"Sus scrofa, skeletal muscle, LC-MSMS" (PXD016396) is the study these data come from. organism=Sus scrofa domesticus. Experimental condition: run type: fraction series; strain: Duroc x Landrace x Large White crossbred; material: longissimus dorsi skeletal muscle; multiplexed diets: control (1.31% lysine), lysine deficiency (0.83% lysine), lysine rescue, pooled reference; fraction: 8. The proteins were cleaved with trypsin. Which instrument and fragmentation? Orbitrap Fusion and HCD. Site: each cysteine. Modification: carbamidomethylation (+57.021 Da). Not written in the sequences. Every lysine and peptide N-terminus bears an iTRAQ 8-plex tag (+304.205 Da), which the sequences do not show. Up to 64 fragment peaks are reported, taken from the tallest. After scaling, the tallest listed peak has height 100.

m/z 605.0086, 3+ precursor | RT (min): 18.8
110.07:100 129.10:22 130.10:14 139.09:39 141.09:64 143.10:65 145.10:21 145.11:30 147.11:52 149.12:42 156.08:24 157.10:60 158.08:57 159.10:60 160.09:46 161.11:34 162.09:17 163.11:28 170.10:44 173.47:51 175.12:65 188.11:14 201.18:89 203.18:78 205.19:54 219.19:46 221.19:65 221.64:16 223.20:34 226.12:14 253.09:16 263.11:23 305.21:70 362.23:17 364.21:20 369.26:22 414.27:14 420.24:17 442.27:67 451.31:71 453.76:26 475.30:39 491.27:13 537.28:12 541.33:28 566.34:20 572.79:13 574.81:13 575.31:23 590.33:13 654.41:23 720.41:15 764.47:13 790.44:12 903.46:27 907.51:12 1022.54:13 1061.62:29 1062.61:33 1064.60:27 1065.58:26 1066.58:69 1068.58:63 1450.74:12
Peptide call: HVLHDQNVDK (very high)
Formula: C65[13C]14H129N23[15N]2O23
Precursor error: -3.5 ppm
Share of listed intensity explained: 21%
Bond coverage: 8 of 9
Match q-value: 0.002
Termini: one end was not made by the enzyme
Assignments: 110.07 [immonium H] | 221.64 [b1^2+] | 305.21 [cleaved tag] | 414.27 [a1] | 442.27 [b1] | 451.31 [y1] | 453.76 [b5^2+] | 541.33 [b2] | 566.34 [y2] | 574.81 [b7^2+] | 654.41 [b3] | 907.51 [y5] | 1022.54 [y6]